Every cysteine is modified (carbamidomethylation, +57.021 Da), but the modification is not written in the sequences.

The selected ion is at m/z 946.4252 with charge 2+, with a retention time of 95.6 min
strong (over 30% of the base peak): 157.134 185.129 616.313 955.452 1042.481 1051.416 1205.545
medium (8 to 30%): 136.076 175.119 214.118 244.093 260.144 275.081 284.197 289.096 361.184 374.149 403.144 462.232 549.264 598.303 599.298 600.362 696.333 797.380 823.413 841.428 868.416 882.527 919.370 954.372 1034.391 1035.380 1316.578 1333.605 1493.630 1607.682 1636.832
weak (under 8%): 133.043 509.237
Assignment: ALVN(deam)CQYSSATFSTGER
Certainty: 50%
Lower-ranked matches: ALVNCQYSSATFSTGER via the M+1 peak [40%]
The extra dalton could be deamidation or an isotope peak.
Protein: Exosome complex component RRP41 (EXOSC4, Q9NPD3); Protein positions: 70-86; Measured neutral mass: 1890.836 Da
Fragment assignments (first sequence):
| m/z | ion |
|---|---|
| 175.119 | y1 |
| 361.184 | y3 |
| 462.232 | y4 |
| 549.264 | y5 |
| 696.333 | y6 |
| 797.380 | y7 |
| 868.416 | y8 |
| 955.452 | y9 |
| 1042.481 | y10 |
| 1205.545 | y11 |
| 1333.605 | y12 |
| 1493.630 | y13 |
| 185.129 | b2 |
| 284.197 | b3 |
| 1316.578 | y12-NH3 |
| 157.134 | a2 |
| 289.096 | internal CQ |
| 133.043 | imm. C(cam) |
| 136.076 | imm. Y |

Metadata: The sample comes from Homo sapiens. Experimental condition: material: cell line; strain: OVCAR5. Protein digestion was performed with trypsin. The peptide ions were fragmented by HCD.